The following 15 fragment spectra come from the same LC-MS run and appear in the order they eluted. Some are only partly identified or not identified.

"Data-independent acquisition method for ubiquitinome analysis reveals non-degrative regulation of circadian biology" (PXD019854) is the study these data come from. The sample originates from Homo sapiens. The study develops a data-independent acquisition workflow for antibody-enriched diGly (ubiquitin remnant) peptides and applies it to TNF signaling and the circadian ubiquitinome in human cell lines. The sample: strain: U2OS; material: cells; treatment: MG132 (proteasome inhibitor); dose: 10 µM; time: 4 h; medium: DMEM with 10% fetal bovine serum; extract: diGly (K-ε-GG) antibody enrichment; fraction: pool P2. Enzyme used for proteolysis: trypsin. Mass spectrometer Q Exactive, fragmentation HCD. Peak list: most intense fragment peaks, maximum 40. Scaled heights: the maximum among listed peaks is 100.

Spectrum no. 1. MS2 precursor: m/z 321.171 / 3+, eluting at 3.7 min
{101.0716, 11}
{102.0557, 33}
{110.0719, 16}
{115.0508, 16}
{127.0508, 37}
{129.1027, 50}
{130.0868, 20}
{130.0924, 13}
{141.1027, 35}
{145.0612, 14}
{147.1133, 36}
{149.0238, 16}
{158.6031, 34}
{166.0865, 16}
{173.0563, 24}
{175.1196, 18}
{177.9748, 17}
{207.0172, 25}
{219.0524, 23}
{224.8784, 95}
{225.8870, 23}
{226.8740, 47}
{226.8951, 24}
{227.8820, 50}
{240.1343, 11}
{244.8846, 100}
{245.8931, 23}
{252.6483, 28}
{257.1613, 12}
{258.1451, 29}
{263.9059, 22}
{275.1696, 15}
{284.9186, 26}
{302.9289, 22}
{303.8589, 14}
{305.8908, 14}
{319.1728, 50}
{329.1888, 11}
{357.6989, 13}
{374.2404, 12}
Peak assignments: {"y1 +K": 147.1133, "y2 +Q": 275.1696, "y3 +V": 374.2404, "y1-18": 129.1027, "y1-17": 130.0868, "y2-18": 257.1613, "y2-17": 258.1451, "imm Q": 101.0716, "imm E": 102.0557}
Proposed sequence: TK(+114.04)EDVQK - 50%

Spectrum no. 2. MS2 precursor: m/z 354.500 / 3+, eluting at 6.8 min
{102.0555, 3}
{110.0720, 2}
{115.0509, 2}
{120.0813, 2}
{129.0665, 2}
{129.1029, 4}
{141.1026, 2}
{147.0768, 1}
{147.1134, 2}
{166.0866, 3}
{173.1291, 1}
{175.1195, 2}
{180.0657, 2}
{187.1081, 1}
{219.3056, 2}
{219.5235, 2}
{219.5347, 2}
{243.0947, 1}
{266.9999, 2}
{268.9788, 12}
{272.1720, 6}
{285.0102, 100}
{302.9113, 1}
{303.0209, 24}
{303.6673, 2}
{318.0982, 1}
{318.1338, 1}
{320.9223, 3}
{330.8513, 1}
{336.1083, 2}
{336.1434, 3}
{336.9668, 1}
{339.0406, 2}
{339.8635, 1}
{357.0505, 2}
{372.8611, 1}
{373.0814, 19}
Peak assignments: -
Proposed sequence: unassigned

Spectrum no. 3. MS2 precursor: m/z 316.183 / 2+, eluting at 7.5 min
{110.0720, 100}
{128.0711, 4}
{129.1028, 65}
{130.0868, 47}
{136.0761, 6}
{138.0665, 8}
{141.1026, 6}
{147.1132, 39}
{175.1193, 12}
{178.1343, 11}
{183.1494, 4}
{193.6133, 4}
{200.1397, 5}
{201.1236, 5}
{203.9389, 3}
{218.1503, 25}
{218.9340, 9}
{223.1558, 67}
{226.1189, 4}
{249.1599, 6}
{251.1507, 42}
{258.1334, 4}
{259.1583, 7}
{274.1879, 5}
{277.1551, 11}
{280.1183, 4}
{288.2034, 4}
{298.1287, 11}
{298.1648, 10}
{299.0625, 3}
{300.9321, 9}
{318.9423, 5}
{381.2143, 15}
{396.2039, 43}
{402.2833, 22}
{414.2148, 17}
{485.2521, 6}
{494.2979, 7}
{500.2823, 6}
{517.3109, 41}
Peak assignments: -
Proposed sequence: no reliable match

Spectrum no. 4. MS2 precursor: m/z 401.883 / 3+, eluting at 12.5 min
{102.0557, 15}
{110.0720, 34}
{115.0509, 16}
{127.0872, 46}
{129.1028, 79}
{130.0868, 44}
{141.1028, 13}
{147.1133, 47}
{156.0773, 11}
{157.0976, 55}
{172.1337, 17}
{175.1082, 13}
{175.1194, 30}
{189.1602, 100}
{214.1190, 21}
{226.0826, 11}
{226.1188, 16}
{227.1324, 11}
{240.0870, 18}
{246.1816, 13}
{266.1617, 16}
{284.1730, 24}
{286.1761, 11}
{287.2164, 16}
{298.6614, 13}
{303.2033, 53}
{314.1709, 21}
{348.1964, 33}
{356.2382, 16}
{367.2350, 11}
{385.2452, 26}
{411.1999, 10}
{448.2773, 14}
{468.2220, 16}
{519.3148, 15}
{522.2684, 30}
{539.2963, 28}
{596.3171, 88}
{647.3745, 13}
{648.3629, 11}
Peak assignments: {"y1 +K": 147.1133, "y2 +V": 246.1816, "y4 +TT": 448.2773, "y5 +A": 519.3148, "y6 +E": 648.3629, "y1-18": 129.1028, "y1-17": 130.0868, "b2-17": 226.0826, "b3-17": 468.2220, "imm E": 102.0557}
Proposed sequence: QNK(+114.04)AEATTVK - 95%

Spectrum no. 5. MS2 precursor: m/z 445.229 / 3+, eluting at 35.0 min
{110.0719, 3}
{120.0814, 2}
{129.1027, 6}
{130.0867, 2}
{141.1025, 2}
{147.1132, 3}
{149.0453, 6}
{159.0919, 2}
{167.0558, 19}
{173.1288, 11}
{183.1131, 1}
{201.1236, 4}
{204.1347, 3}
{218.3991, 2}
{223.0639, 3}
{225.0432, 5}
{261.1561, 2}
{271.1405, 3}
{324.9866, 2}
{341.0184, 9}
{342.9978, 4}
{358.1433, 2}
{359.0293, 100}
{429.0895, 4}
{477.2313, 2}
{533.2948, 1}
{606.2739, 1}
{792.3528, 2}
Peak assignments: {"y1 +K": 147.1132, "y2 +N": 261.1561, "y4 +SE": 477.2313, "y5 +E": 606.2739, "y6 +W": 792.3528, "b2 +SL": 201.1236, "y1-18": 129.1027, "y1-17": 130.0867, "b2-18": 183.1131, "a2": 173.1288, "imm W": 159.0919}
Proposed sequence: SLVK(+114.04)WESENK - 90%

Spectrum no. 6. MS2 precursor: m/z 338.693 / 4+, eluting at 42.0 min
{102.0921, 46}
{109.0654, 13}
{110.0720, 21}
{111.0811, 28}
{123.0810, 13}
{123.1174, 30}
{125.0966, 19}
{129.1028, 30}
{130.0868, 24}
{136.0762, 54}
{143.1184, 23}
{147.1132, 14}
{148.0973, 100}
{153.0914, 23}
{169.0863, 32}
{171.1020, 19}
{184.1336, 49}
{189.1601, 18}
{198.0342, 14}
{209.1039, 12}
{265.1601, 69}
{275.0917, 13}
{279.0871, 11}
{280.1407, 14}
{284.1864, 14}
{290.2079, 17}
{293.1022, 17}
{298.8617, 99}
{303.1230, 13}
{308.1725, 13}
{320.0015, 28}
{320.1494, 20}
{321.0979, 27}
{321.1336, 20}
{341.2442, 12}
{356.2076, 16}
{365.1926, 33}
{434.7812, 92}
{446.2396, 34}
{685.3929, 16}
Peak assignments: -
Proposed sequence: no peptide assigned

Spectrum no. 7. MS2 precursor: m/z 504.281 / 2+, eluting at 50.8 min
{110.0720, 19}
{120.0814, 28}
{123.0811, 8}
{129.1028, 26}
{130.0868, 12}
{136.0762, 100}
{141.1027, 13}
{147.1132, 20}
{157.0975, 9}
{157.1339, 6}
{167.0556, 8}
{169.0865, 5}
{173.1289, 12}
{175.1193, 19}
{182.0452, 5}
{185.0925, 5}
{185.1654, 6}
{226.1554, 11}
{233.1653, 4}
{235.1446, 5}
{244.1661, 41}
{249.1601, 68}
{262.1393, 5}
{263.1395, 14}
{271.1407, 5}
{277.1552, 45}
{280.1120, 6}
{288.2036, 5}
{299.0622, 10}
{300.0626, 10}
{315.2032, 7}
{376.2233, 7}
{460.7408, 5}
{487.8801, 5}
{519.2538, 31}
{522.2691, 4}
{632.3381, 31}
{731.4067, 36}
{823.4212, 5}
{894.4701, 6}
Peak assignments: {"y1 +R": 175.1193, "y5": 519.2538, "y6 +I": 632.3381, "y7 +V": 731.4067, "y8 +Y": 894.4701, "b2 +LY": 277.1552, "b3 +V": 376.2233, "a2": 249.1601, "internal YV-28": 235.1446, "internal YV": 263.1395, "imm Y": 136.0762}
Proposed sequence: LYVIGTGER - 75%; LYVDQTLR - 15%
Another sequence also explains some of the peaks.

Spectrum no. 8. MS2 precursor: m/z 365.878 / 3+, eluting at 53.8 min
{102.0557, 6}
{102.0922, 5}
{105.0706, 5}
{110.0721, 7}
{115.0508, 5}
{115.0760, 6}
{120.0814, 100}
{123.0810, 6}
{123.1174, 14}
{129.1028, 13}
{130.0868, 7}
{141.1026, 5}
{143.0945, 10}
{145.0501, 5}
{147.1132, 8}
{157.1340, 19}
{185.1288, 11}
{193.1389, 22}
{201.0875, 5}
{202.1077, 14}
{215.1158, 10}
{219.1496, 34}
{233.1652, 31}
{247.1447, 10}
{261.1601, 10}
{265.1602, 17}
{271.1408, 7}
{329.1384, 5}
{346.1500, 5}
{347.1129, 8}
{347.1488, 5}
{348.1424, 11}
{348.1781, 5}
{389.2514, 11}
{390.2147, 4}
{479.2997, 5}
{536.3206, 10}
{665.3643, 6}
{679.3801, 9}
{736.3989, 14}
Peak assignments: {"y1 +K": 147.1132, "y2 +K(+114.04)": 389.2514, "y3 +F": 536.3206, "y4 +E": 665.3643, "y5 +A": 736.3989, "b2 +VF": 247.1447, "y1-18": 129.1028, "y1-17": 130.0868, "a2": 219.1496, "internal LA-28": 157.1340, "internal LA": 185.1288, "internal AE": 201.0875, "internal FL-28": 233.1652, "internal FL": 261.1601, "internal FK(+114.04)": 390.2147, "imm E": 102.0557, "imm F": 120.0814}
Proposed sequence: VFLAEFK(+114.04)K - 95%

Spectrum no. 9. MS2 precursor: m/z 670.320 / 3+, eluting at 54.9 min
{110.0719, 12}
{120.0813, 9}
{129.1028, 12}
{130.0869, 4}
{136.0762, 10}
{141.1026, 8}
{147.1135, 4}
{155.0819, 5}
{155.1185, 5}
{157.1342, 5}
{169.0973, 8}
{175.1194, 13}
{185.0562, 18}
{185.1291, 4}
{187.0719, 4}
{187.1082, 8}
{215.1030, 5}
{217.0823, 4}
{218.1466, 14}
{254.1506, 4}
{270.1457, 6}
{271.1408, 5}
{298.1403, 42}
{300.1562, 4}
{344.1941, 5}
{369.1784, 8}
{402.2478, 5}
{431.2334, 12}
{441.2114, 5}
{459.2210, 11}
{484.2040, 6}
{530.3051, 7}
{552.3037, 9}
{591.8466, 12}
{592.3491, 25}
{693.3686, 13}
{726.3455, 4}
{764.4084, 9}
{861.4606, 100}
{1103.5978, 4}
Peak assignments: -
Proposed sequence: no peptide assigned

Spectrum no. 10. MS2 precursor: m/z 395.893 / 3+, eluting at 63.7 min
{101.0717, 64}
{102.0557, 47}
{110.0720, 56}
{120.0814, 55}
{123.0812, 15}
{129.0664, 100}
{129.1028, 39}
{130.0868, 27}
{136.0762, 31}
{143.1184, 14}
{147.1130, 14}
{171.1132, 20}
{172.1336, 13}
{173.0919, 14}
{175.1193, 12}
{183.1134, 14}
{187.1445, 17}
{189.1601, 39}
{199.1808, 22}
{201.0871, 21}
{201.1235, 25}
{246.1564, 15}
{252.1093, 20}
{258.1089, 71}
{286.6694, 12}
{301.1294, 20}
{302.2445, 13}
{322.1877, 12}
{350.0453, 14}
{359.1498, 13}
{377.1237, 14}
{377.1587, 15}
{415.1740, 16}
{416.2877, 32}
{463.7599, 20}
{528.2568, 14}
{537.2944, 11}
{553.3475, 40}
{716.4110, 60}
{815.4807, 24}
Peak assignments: -
Proposed sequence: none found

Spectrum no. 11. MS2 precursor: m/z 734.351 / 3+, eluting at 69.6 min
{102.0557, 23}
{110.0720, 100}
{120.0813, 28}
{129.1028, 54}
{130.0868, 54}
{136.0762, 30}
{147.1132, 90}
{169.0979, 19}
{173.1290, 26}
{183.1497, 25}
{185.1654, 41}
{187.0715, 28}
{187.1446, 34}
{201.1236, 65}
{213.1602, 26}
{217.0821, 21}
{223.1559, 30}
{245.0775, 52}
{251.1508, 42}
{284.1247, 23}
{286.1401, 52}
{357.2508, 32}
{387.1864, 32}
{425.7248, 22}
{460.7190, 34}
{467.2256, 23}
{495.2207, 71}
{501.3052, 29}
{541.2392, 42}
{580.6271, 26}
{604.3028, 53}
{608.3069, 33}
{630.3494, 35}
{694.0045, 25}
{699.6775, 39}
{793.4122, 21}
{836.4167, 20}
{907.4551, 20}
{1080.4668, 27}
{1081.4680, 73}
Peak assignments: -
Proposed sequence: unidentified

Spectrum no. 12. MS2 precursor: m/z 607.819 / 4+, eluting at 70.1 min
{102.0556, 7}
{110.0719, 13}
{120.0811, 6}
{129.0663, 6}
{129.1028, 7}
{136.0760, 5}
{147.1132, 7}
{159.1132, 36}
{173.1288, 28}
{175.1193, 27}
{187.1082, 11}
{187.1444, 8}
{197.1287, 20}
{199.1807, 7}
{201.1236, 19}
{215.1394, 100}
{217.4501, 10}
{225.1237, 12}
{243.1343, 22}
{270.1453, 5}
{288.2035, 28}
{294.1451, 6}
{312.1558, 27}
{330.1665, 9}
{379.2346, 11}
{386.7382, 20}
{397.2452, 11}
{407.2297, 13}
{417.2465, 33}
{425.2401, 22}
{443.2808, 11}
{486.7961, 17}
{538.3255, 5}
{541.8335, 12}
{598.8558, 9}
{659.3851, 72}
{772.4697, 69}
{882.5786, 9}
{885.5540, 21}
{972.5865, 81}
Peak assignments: -
Proposed sequence: no reliable match

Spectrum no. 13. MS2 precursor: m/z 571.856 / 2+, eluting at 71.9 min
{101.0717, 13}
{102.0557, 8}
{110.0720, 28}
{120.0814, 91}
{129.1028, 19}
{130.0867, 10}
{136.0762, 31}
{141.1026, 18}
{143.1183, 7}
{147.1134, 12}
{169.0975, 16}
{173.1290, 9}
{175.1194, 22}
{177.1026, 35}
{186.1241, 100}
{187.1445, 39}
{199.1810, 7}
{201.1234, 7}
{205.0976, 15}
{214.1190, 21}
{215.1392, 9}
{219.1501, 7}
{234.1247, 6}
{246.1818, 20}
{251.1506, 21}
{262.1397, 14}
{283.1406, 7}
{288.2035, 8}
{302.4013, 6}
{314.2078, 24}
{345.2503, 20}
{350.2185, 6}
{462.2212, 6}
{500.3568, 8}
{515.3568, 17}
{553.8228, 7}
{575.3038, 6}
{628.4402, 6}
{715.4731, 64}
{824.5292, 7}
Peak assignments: -
Proposed sequence: none found

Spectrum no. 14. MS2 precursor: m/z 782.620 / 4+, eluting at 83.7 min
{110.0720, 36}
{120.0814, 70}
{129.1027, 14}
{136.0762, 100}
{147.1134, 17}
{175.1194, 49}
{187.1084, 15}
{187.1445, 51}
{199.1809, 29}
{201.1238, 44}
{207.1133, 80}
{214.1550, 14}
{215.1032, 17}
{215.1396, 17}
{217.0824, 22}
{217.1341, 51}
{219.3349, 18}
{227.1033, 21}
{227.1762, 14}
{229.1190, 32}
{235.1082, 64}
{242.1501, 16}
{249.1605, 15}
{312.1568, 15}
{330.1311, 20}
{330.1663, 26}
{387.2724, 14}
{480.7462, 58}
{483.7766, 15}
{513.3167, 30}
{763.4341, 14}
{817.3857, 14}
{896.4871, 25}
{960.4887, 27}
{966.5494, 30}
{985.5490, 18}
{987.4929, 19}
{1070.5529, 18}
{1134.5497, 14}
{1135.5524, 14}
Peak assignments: -
Proposed sequence: no reliable match

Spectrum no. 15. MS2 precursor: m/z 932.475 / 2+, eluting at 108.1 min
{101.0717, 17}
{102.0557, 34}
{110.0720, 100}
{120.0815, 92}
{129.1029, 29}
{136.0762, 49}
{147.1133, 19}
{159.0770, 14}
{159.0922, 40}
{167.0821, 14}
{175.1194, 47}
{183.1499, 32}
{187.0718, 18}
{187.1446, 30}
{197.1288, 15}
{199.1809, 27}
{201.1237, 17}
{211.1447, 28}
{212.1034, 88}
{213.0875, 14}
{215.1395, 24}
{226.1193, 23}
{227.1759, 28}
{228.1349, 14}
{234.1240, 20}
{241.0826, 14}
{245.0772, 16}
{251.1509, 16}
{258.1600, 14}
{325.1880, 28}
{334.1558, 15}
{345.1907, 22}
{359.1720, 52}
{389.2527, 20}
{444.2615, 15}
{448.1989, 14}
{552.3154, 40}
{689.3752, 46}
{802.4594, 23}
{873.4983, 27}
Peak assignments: -
Proposed sequence: not identified